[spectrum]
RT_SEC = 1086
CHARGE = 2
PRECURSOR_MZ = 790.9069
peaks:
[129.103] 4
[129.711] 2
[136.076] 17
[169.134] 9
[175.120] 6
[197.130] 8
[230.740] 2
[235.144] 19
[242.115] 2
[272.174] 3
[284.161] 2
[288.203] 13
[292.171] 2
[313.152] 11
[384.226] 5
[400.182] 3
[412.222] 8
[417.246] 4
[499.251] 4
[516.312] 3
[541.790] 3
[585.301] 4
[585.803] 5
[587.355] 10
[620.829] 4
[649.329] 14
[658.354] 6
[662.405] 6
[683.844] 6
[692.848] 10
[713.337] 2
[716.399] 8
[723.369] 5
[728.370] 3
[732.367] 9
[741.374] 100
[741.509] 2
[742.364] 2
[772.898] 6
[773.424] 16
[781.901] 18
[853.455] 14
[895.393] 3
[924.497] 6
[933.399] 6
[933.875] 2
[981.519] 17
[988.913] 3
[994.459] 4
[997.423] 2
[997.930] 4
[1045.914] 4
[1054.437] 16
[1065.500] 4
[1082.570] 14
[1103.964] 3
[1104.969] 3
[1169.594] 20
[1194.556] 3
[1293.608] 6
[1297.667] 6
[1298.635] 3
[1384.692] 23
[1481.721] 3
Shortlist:
#1 VPSGASTGAHEAVELR - 99%
Theoretical neutral mass: 1579.7954 Da
Precursor mass error: +2.4 ppm
Explained intensity: 73%
Backbone bonds with an ion: 15 of 15
Neutral mass: 1579.799 Da
Peptide ends: one end was not made by the enzyme
Residues the ladder does not order: none
What each peak is: a2 (169.134); y1 (175.120); b2 (197.130); internal PSG (242.115); b3 (284.161); y2 (288.203); internal PSGA (313.152); a5 (384.226); internal PSGAS (400.182); b5 (412.222); y3 (417.246); b6 (499.251); y4 (516.312); y10^2+ (541.790); y11^2+ (585.301); y11^2+ isotope (585.803); y5 (587.355); y12^2+ (620.829); y13^2+ (649.329); y14-H2O^2+ (683.844); y14^2+ (692.848); y6 (716.399); b9 (728.370); y15-H2O^2+ (732.367); y15^2+ (741.374); p-H2O^2+ (781.901); y7 (853.455); y8 (924.497); y9 (981.519); b11 (994.459); b12 (1065.500); y10 (1082.570); y11 (1169.594); b14 (1293.608); y13 (1297.667); y14 (1384.692); y15 (1481.721)

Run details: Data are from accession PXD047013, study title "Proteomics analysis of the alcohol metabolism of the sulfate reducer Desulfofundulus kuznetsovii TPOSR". The origin of the sample is Desulfofundulus sp. TPOSR. Protease: trypsin. Setup: Orbitrap Exploris 480, HCD.